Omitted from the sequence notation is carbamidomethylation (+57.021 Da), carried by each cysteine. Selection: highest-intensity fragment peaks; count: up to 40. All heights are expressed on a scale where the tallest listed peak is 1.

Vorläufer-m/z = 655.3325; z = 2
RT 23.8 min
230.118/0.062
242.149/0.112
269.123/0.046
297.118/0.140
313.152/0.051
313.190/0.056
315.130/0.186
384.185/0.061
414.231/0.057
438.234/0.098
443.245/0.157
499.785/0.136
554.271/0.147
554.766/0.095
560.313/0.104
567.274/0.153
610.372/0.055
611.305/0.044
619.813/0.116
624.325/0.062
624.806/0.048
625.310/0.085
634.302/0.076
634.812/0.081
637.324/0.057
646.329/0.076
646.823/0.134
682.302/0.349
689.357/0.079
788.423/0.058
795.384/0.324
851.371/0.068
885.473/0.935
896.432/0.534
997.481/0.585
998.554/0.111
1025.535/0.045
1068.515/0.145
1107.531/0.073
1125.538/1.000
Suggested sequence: AIGATTLDEYQK
Reliability: confident, 99%
Chemical formula: C57H92N14O21 | Calculated monoisotopic mass: 1308.6561 Da | Precursor mass error: -4.3 ppm | Backbone bonds with an ion: 9 of 11 | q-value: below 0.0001 | Measured neutral mass: 1308.650 Da
Annotated peaks: 1125.538 is y10 | 997.481 is y8 | 896.432 is y7 | 682.302 is y5 | 795.384 is y6 | 567.274 is y4 | 554.271 is y10-H2O++ | 1068.515 is y9 | 646.823 is parent-NH3++ | 619.813 is y11++ | 242.149 is b3 | 438.234 is y3 | 554.766 is y10-NH3++ | 646.329 is parent-H2O++ | 1107.531 is y10-H2O | 414.231 is b5 | 611.305 is y11-NH3++

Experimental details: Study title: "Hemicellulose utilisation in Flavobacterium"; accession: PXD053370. Species: Flavobacterium sp. F52. Proteins were cut into peptides with trypsin. Acquisition was done on Orbitrap Fusion.